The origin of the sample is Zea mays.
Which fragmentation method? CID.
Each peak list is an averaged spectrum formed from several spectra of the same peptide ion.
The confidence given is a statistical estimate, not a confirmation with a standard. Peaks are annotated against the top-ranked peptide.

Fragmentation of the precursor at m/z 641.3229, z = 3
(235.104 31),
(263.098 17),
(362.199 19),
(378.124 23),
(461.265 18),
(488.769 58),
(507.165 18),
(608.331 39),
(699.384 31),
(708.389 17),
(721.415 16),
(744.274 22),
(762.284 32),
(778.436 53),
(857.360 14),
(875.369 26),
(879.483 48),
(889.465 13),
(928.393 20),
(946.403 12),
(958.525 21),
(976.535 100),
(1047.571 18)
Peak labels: 362.199: y4, 461.265: y5 +V, 608.331: y6 +F, 721.415: y7 +L, 778.436: y8 +G, 879.483: y9 +T, 976.535: y10 +P, 488.769: y10++, 1047.571: y11 +A, 708.389: y15++, 263.098: b2 +DF, 378.124: b3 +D, 507.165: b4 +E, 762.284: b7 +PGT, 875.369: b8 +L, 946.403: b9 +A, 958.525: y10-H2O, 699.384: y15-H2O++, 744.274: b7-H2O, 857.360: b8-H2O, 928.393: b9-H2O, 235.104: a2
Peptide: DFDEPGTLAPTGLFVGGTK 0.99
Mods: none | Theoretical neutral mass: 1920.9469 Da | Bond coverage: 12 of 18